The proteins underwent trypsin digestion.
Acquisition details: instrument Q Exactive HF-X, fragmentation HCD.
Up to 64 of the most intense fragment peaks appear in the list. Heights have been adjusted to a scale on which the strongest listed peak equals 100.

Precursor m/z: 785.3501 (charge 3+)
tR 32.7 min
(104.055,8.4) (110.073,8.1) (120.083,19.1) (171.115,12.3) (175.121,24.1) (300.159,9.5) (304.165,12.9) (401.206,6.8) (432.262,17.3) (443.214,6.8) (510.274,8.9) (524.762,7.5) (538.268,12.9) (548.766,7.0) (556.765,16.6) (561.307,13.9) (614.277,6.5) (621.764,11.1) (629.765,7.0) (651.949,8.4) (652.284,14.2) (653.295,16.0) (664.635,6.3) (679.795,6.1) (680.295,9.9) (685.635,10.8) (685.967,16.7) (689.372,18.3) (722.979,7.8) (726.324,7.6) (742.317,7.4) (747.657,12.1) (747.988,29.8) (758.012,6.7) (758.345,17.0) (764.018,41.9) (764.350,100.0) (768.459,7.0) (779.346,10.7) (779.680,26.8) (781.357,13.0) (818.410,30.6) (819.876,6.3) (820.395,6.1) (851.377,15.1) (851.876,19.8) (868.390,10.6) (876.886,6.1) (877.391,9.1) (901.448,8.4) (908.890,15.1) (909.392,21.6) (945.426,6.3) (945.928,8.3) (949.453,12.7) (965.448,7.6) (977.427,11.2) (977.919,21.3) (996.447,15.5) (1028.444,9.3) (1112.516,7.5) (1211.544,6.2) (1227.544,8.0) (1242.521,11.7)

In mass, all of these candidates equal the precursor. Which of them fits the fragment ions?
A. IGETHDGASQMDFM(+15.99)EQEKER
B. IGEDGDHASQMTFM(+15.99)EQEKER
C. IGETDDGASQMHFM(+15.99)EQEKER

Answer: A
The counts of b and y ions that match are 23 for A, 12 for B and 13 for C.

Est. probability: 99%
Interpreted peaks:
104.06,M immonium
110.07,H immonium
120.08,F immonium
171.12,b2
175.12,y1
300.16,b3
304.17,y2
401.21,b4
432.26,y3
510.27,a5
524.76,y8-CH4SO^2
538.27,b5
556.77,y8^2
561.31,y4
614.28,y9^2
621.76,b12^2
653.30,b6
679.80,y10^2
680.30,y10^2 isotope
685.64,y17^3
685.97,y17^3 isotope
689.37,y5
747.66,y19^3
747.99,y19^3 isotope
764.02,parent-CH4SO^3
764.35,parent-CH4SO^3 isotope
779.35,parent-H2O^3
779.68,parent-NH3^3
781.36,b8
818.41,y6
851.38,y14^2
851.88,y14^2 isotope
868.39,b9
876.89,y15-CH4SO^2
877.39,y15-CH4SO^2 isotope
901.45,y7-CH4SO
908.89,y15^2
909.39,y15^2 isotope
945.43,y16-CH4SO^2
945.93,y16-CH4SO^2 isotope
965.45,y7
977.43,y16^2
996.45,b10
1112.52,y8
1227.54,y9
1242.52,b12